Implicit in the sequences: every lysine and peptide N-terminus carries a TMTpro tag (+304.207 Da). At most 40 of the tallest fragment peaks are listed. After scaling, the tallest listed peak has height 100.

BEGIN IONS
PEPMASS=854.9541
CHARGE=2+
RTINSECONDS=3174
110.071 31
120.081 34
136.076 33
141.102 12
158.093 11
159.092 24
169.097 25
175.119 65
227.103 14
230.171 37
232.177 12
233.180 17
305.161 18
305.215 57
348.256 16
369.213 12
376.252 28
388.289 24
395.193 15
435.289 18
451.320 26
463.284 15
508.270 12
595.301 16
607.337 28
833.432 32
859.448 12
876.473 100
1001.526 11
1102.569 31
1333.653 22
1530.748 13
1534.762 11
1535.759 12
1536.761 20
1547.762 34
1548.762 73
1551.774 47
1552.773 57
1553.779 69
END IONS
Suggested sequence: ASGSPEPAISWFR
Match probability: 99%
Modified residues: only the fixed ones; Formula: C72[13C]7H118N18[15N]2O22; Precursor mass error: +1.8 ppm; Intensity explained: 55%; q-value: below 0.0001; Precursor neutral mass: 1707.894 Da; Stretches of unproven order: G3-S4, P5-E6, P7-A8, W11-F12
What each peak is: y(1) 175.119; y(3) 508.270; y(4) 595.301; y(7) 876.473; y(9) 1102.569; y(12) 1333.653; b(1) 376.252; b(2) 463.284; b(4) 607.337; b(6) 833.432; b(8) 1001.526; y(1)-NH3 158.093; y(2)-NH3 305.161; y(7)-NH3 859.448; a(1) 348.256; a(2) 435.289; internal PA-CO 141.102; internal PA 169.097; internal PE 227.103; internal PAIS 369.213; internal PEPA 395.193; Imm-F 120.081; Imm-W 159.092; whole tag 305.215

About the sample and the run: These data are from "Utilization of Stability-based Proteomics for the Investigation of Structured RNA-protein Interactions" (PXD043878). Species of origin: Homo sapiens. Experimental condition: strain: LNCaP; material: nuclear lysate. The proteins were cleaved with trypsin. Fragmentation was carried out by HCD, with Orbitrap Exploris 480 as the instrument.